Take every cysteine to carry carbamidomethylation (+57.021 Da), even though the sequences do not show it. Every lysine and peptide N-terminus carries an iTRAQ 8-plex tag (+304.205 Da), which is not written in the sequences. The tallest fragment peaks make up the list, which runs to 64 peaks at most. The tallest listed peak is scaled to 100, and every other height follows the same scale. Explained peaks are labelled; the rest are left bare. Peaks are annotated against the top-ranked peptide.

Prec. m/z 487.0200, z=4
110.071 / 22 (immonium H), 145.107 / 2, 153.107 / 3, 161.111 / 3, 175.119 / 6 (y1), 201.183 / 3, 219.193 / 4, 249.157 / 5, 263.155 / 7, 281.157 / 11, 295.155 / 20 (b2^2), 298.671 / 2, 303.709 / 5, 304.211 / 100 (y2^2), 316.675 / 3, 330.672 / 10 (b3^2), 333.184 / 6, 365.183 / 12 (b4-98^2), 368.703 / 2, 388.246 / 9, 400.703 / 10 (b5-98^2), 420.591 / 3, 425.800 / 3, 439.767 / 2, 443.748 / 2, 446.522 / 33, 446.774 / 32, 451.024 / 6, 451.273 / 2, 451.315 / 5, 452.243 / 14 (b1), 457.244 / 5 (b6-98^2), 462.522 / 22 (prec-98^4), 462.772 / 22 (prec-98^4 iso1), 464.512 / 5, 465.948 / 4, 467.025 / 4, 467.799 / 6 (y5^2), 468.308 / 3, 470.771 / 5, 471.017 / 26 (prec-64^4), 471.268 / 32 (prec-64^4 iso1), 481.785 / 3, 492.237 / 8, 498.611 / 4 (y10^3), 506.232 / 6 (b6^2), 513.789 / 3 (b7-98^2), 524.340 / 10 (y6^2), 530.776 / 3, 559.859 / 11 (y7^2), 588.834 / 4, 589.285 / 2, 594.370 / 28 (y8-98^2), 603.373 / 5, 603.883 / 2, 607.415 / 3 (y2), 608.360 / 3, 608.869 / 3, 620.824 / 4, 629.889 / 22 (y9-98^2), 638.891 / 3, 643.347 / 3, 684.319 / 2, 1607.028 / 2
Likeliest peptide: M(+15.99)HAS(+79.97)ALLVDKR (prob. 99%)
Modified residues: oxidation on M1 and phosphorylation on S4
Elemental formula: C67[13C]14H142N23[15N]2O25PS
Mass error: +1.6 ppm
Share of listed intensity explained: 64%
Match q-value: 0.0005
Precursor neutral mass: 1944.051 Da

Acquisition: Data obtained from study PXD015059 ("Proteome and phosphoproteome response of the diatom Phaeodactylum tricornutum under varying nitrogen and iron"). The material is from Phaeodactylum tricornutum. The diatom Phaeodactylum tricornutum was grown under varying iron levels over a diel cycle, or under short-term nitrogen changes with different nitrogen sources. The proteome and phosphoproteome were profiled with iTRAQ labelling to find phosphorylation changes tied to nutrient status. Recorded for this sample: material: cells. Proteins were cut into peptides with trypsin. Mass spectrometer: LTQ Orbitrap Velos.